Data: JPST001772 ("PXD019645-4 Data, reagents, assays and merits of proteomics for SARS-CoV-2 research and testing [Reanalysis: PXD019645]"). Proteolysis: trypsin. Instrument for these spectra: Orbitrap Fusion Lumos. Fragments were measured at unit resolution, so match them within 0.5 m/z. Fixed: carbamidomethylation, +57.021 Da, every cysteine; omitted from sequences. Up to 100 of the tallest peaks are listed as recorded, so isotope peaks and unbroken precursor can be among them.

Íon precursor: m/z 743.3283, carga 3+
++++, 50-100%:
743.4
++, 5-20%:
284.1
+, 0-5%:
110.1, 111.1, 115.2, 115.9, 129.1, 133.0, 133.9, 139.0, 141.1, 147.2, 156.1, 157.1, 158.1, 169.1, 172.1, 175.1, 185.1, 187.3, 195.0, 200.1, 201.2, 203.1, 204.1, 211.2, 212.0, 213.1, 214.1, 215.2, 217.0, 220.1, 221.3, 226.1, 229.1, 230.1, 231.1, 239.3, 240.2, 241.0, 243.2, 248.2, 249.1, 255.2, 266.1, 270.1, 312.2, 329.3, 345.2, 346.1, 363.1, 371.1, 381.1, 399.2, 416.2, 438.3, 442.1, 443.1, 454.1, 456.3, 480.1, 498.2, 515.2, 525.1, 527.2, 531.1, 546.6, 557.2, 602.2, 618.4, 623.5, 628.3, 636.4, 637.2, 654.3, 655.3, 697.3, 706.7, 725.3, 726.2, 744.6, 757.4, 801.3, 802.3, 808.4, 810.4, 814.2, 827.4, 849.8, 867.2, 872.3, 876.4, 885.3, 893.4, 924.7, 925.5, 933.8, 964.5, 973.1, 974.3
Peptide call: CSDPAASEAQTHTAFPTGDHK
Match confidence: 99%
PTMs: only the fixed ones | Intensity explained: 23% | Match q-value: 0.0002 | Observed mass: 2226.963 Da | Order not fixed by the main ion series: C1-S2, P4-A5, S7-H12
Labelled peaks: y1 +K at 147.2, y2 +H at 284.1, y3 +D at 399.2, y4 +G at 456.3, y5 +T at 557.2, y6 +P at 654.3, y7 +F at 801.3, y8 +A at 872.3, y18^2+ at 933.8, b2 +CS at 248.2, b3 +D at 363.1, b5 +PA at 531.1, b6 +A at 602.2, b12^2+ at 628.3, b19^2+ at 973.1, y2-H2O at 266.1, y3-H2O at 381.1, b2-H2O at 230.1, b4-H2O at 442.1, a1 at 133.0, a2 at 220.1, imm. H at 110.1, y6 isotope at 655.3